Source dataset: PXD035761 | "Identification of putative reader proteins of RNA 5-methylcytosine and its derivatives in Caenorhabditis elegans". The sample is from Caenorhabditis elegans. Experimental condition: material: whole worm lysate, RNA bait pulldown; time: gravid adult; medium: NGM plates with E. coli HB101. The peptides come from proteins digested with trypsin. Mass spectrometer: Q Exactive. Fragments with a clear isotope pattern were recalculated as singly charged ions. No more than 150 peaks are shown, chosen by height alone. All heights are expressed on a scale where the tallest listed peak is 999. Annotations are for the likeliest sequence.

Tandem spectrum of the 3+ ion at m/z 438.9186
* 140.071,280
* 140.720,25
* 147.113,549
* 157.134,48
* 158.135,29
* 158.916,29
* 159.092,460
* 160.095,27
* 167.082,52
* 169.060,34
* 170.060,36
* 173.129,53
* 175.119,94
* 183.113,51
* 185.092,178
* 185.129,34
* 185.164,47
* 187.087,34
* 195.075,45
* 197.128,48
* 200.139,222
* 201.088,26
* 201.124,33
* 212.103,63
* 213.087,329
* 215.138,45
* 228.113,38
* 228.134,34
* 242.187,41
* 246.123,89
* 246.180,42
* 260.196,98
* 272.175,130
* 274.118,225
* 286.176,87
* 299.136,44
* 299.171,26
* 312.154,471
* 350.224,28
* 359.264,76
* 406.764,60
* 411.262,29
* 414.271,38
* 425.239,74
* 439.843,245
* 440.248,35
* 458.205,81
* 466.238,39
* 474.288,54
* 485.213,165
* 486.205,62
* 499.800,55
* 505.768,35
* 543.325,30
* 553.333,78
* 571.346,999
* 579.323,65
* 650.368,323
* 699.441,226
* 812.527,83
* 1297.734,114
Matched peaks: y1 = 147.113, imm W = 159.092, imm W iso1 = 160.095, b2-H2O = 212.103, b2-NH3 = 213.087, y2-H2O = 242.187, internal-SW-CO = 246.123, y2 = 260.196, internal-SW = 274.118, y5 2+ = 286.176, b3-H2O = 299.136, internal-PDV = 312.154, y6 2+ = 350.224, y3 = 359.264, y7 2+ = 406.764, internal-PDVL = 425.239, internal-KPDV = 440.248, y4 = 474.288, b4-H2O = 485.213, b4-NH3 = 486.205, y8 2+ = 499.800, y9 2+ = 543.325, y5-H2O = 553.333, y5 = 571.346, y6 = 699.441, y7 = 812.527
Candidate: QTSWIKPDVLK [very high]
Mods: none
Chemical formula: C61H99N15O17
Intensity explained: 63%
Protein: WW domain-containing protein ZK1098.1 (prp-40, P34600)
Protein's organism: Caenorhabditis elegans
Order taken from the database: Q1-T2